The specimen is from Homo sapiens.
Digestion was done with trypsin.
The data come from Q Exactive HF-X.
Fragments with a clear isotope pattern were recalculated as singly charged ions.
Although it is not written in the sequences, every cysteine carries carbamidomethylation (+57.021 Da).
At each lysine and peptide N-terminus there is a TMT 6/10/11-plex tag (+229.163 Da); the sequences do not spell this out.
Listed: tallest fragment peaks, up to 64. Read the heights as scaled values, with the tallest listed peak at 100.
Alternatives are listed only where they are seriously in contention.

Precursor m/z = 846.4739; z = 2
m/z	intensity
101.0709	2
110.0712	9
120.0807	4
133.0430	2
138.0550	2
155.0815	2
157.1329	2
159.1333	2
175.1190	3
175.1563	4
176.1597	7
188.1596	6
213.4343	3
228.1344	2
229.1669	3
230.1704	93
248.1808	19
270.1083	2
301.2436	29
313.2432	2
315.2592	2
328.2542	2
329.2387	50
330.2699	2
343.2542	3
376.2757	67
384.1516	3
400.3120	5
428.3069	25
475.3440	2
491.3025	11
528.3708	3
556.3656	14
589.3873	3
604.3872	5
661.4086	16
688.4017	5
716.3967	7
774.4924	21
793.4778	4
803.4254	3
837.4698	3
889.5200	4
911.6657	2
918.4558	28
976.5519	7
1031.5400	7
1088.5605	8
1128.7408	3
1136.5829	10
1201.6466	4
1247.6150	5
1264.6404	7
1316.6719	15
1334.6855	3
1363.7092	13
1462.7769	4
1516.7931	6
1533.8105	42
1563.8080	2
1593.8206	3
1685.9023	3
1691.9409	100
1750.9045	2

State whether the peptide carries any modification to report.
Nope.

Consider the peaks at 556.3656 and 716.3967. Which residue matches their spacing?
Taking the difference yields 160.0311, in agreement with cysteine (C) with carbamidomethylation, residue mass 160.0306.

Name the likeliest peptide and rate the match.
VVQCSDLGLDK 0.99

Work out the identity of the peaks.
1691.9409 (parent), 230.1704 (intact tag), 376.2757 (y1), 329.2387 (b1), 301.2436 (a1), 918.4558 (b6), 428.3069 (b2), 774.4924 (y5), 661.4086 (y4), 1316.6719 (b10), 556.3656 (b3), 1363.7092 (y10), 491.3025 (y2), 1136.5829 (y8), 1088.5605 (b8), 976.5519 (y7), 716.3967 (b4), 1264.6404 (y9), 1031.5400 (b7), 688.4017 (a4), 1247.6150 (y9-NH3), 604.3872 (y3), 400.3120 (a2), 889.5200 (y6), 1201.6466 (b9), 528.3708 (a3), 803.4254 (b5), 837.4698 (parent-H2O²⁺), 228.1344 (internal VQ), 133.0430 (C(cam) immonium), 101.0709 (Q immonium)

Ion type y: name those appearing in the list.
y1, y2, y3, y4, y5, y6, y7, y8, y9 and y10.

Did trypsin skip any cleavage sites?
Zero missed sites.